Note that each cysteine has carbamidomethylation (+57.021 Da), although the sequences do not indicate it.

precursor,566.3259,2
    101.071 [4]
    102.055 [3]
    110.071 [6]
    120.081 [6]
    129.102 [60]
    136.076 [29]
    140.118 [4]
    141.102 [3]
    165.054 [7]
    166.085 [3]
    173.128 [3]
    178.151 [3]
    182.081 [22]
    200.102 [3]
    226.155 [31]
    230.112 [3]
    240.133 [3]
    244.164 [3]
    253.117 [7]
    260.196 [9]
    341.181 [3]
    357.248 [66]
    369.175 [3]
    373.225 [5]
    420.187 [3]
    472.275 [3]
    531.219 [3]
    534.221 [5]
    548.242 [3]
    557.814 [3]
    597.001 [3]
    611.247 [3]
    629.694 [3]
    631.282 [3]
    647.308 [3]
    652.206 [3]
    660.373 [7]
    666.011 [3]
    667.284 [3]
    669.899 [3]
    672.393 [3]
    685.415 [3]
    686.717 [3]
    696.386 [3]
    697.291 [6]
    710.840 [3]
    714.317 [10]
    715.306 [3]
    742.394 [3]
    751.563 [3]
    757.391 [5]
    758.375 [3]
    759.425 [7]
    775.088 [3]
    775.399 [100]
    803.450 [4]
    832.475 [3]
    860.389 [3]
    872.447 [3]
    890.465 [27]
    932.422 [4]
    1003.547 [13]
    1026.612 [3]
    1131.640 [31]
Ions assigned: 775.399 (b7), 357.248 (y3), 1131.640 (p), 226.155 (PK internal), 890.465 (y8), 1003.547 (y9), 260.196 (y2), 759.425 (y7), 660.373 (b6), 373.225 (b3), 757.391 (b7-18), 341.181 (DPK internal), 758.375 (b7-17), 557.814 (p-17^2+), 742.394 (y7-17), 672.393 (y6), 472.275 (y4), 872.447 (b8)
Peptide: KLMSTVDPKL
Assignment confidence: 0.99
Runners-up: none
Modifications: none; Theoretical neutral mass: 1130.6369 Da; Matched intensity: 55%; Cleavages seen: 7 of 9; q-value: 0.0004; Order taken from the database: T5-V6, K9-L10

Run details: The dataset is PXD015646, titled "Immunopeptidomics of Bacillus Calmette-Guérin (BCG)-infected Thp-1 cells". PMA-differentiated THP-1 cells infected with BCG-GFP; lysis, immunoprecipitation with W6/32 (HLA class I), acid elution, RP-HPLC cleanup into two pooled fractions (odd/even); nanoLC-MS/MS on Orbitrap Fusion Lumos, HCD, searched with no enzyme specificity. Conditions of this sample: organism: Homo sapiens infected with Mycobacterium bovis BCG; strain: THP-1; material: macrophage-like cells (PMA-differentiated); treatment: infection with BCG-GFP; extract: HLA class I-bound peptides (W6/32 immunoprecipitation); fraction: pooled odd HPLC fractions. Digestion: none; peptides measured without protease treatment. MS/MS acquired on Orbitrap Fusion Lumos.